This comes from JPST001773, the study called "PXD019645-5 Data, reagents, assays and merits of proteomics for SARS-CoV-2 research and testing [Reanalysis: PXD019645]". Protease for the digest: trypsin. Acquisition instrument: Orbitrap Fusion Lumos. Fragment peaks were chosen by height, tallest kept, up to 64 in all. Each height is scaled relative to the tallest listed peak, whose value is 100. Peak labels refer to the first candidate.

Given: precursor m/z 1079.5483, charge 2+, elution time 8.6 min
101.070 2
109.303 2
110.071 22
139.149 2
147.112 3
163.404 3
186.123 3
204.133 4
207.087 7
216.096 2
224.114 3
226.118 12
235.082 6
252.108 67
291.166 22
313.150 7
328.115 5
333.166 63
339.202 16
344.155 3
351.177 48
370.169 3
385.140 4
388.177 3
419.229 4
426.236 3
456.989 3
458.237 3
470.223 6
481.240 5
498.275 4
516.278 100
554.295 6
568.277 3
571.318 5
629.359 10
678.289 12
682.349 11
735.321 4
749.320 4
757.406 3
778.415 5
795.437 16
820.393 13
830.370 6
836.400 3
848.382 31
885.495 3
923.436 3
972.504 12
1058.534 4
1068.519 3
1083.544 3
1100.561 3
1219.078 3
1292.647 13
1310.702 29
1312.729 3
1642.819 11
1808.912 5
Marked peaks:
mz,ion
147.112,y1 +K
204.133,y2 +G
291.166,y3 +S
419.229,y4 +Q
516.278,y5 +P
629.359,y6 +L
757.406,y7 +Q
972.504,y9 +SQ
1100.561,y10 +Q
1310.702,y12 +PL
252.108,b2 +HN
351.177,b3 +V
678.289,b6 +PDD
848.382,b8 +GL
1058.534,b10 +PL
1642.819,b15
186.123,y2-H2O
498.275,y5-H2O
1083.544,y10-NH3
235.082,b2-NH3
333.166,b3-H2O
830.370,b8-H2O
224.114,a2
820.393,a8
216.096,int QS
226.118,int PQ
313.150,int PQS
328.115,int PDD
339.202,int PLQ
344.155,int QSQ
370.169,int PQSG
426.236,int PLQS
554.295,int PLQSQ
682.349,int PLQSQQ
101.070,immonium Q
110.071,immonium H
Leading candidate: HNVPDDGLPLQSQQLPQSGK
P(correct): 0.99
Close rivals: nothing close
PTMs: none; Precursor error: +0.3 ppm; Intensity explained: 83%; Backbone bonds with an ion: 13 of 19; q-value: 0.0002; Order not shown by the fragments: H1-N2, P4-D6, G7-L8, P9-L10, S12-Q13